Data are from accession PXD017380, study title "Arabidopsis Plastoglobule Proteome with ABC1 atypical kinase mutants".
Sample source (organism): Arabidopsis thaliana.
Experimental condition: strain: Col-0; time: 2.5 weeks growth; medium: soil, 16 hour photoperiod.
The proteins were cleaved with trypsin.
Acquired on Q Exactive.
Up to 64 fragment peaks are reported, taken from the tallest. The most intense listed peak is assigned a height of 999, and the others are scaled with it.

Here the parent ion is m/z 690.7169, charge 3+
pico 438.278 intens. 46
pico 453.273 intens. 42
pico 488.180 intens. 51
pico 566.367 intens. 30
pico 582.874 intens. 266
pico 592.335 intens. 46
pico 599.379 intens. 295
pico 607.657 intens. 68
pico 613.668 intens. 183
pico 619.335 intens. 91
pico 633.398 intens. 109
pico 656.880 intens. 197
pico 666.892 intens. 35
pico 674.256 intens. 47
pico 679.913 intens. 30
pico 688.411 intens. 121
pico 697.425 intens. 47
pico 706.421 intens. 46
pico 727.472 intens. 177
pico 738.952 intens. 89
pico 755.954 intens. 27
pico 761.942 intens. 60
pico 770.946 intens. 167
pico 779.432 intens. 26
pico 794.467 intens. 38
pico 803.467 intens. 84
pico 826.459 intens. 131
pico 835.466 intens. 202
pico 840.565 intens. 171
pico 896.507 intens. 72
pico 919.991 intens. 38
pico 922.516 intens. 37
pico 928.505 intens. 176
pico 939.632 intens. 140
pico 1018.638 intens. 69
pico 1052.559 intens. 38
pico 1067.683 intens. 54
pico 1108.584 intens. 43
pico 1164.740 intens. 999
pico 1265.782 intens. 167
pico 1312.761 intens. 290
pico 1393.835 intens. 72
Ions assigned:
1164.740,y10
599.379,y5
582.874,y10++
835.466,y14++
727.472,y6
928.505,y15++
840.565,y7
1265.782,y11
770.946,y13++
939.632,y8
826.459,y14-H2O++
633.398,y11++
803.467,y14-CH4SO++
896.507,y15-CH4SO++
1393.835,y12
761.942,y13-H2O++
1067.683,y9
697.425,y12++
453.273,internal PELL
919.991,y15-NH3++
566.367,internal PQVIK
Candidates, best first:
* TLWEM[+15.9949]QTPQVIKPELLK	almost certain
Modified residues: oxidation on M5; Formula: C95H156N22O27S; Calculated mass: 2069.1231 Da; Precursor error: +2.8 ppm; Bond coverage: 11 of 16; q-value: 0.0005; Measured neutral mass: 2069.129 Da